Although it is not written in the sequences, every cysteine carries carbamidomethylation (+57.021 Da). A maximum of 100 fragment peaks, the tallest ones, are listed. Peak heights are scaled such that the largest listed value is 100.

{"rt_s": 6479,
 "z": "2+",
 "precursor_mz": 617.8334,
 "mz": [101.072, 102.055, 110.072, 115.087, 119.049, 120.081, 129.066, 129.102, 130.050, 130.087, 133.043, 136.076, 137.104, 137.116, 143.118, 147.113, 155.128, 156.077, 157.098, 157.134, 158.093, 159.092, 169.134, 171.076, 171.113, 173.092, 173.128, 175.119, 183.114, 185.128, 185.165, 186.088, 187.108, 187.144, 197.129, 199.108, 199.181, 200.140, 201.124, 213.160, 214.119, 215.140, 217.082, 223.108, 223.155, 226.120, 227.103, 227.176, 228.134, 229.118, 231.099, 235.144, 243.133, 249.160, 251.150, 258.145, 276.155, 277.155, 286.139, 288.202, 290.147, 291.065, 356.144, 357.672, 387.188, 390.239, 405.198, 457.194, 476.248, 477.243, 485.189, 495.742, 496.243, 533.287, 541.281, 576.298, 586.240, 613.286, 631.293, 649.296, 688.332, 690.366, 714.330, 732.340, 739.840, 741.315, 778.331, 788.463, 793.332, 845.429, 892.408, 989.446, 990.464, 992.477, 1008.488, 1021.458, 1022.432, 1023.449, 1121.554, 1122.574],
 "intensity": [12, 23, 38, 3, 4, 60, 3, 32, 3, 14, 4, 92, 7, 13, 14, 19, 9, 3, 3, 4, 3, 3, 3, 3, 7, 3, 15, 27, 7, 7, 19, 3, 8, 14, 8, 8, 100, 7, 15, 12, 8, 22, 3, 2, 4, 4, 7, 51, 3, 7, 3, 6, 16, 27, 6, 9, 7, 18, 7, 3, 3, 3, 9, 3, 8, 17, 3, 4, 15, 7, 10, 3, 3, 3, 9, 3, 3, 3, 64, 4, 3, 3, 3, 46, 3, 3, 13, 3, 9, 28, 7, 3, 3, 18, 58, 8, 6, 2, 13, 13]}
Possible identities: {"ILYLTPEQ(deam)EK": 0.99}
Mods: deamidation on Q8; Elemental formula: C57H91N11O19; Precursor mass error: +2.4 ppm; Explained intensity: 57%; Bonds covered: 7 of 9; Source protein: Eukaryotic peptide chain release factor subunit 1 (ETF1, P62495); Location: 343-352; Organism: Homo sapiens; Measured neutral mass: 1233.652 Da
Labelled peaks: 199.181 -> a2, 136.076 -> immonium Y, 631.293 -> y5, 1008.488 -> y8, 227.176 -> b2, 732.340 -> y6, 129.102 -> y1-H2O, 845.429 -> y7, 249.160 -> int. LY-CO, 102.055 -> immonium E, 215.140 -> int. LT, 147.113 -> y1, 277.155 -> int. LY, 390.239 -> b3, 187.144 -> int. LT-CO, 130.087 -> y1-NH3, 485.189 -> int. PEQ(deam)E, 356.144 -> int. PEQ(deam), 258.145 -> y2-H2O, 197.129 -> int. LT-H2O, 199.108 -> int. TP, 387.188 -> y3-H2O, 171.113 -> int. TP-CO, 276.155 -> y2, 227.103 -> int. PE, 457.194 -> int. TPEQ(deam), 714.330 -> y6-H2O, 613.286 -> y5-H2O, 405.198 -> y3, 496.243 -> y8-H2O 2+ isotope, 357.672 -> y6-H2O 2+, 495.742 -> y8-H2O 2+

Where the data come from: Source species: Homo sapiens. The proteins were cleaved with trypsin. Tandem mass spectra were obtained by HCD.